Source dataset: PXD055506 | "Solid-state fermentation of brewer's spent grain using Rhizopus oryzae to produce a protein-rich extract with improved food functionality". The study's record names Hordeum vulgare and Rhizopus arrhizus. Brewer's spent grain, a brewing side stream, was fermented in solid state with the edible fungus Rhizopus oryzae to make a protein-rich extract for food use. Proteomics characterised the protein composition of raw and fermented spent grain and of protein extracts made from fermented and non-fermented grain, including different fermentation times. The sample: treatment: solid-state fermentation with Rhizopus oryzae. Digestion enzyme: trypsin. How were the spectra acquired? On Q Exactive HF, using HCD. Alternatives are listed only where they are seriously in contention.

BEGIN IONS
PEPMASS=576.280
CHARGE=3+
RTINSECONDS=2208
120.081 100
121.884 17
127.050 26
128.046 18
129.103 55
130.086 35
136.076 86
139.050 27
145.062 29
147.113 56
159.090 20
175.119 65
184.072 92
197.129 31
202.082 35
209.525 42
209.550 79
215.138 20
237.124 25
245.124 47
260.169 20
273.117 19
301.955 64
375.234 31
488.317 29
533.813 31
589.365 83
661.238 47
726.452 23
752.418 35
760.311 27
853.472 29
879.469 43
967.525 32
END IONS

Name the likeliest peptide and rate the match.
HM(ox)DGFGVNTYTLISR - 99%

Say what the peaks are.
175.119: y1
375.234: y3
488.317: y4
589.365: y5
752.418: y6
853.472: y7
967.525: y8
661.238: b6
760.311: b7
245.124: y2-NH3
197.129: TL-H2O internal
215.138: TL internal
120.081: Imm-F
136.076: Imm-Y

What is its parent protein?
Catalase isozyme 1 (CAT1, P55307, Hordeum vulgare), residues 201 to 215.

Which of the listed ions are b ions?
b6 and b7.

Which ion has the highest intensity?
Ion: Imm-F. m/z: 120.081. Corresponds to the immonium ion of phenylalanine.

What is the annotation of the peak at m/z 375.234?
The ion y3 accounts for m/z 375.234: the last 3 residues (ISR), charge 1+.